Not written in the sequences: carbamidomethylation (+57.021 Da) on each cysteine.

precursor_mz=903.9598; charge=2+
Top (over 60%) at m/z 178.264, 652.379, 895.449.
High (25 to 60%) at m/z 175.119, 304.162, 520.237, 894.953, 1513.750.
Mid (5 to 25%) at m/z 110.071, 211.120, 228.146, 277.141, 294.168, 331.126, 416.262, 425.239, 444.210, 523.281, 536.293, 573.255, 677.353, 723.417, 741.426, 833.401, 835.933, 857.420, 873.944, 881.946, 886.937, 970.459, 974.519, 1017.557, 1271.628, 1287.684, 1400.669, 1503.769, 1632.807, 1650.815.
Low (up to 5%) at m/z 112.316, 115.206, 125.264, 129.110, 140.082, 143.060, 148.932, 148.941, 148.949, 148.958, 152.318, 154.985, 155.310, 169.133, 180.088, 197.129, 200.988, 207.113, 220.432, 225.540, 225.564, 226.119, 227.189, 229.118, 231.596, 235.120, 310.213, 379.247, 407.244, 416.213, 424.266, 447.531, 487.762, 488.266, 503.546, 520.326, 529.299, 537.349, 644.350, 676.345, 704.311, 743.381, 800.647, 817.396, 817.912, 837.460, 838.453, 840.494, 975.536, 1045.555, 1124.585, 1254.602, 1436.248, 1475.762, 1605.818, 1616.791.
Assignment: HRLESTIHAIESEER, 99%
Modified residues: none
Elemental formula: C75H123N25O27
Monoisotopic mass: 1805.9020 Da
Matched intensity: 51%
Bonds covered: 9 of 14
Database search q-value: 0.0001
Species: Rhizobium etli
Fragment ions: 110.071 is immonium H; 175.119 is y1+; 277.141 is b2-NH3+; 294.168 is b2+; 304.162 is y2+; 487.762 is b8++; 488.266 is b8++ isotope; 520.237 is y4+; 523.281 is b9++; 536.293 is b4+; 644.350 is b11++; 743.381 is b13-H2O++; 833.401 is y7+; 837.460 is b7+; 894.953 is precursor-H2O++; 895.449 is precursor-NH3++; 970.459 is y8+; 974.519 is b8+; 1017.557 is a9+; 1045.555 is b9+; 1254.602 is y11-NH3+; 1271.628 is y11+; 1287.684 is b11+; 1400.669 is y12+; 1475.762 is a13+; 1503.769 is b13+; 1513.750 is y13+; 1632.807 is b14+

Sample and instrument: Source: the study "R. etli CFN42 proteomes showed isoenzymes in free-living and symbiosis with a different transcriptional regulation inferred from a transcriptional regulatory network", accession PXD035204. Material from Rhizobium etli CFN 42 was analysed. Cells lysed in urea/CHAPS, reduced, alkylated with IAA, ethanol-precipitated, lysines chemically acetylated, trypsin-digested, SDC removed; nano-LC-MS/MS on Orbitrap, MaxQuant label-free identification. The sample: strain: CFN42; material: free-living cells; setting: free-living culture; time: 6 h growth; medium: minimal medium with ammonium chloride and succinate. Protease used: trypsin. MS/MS on LTQ, fragmentation by HCD.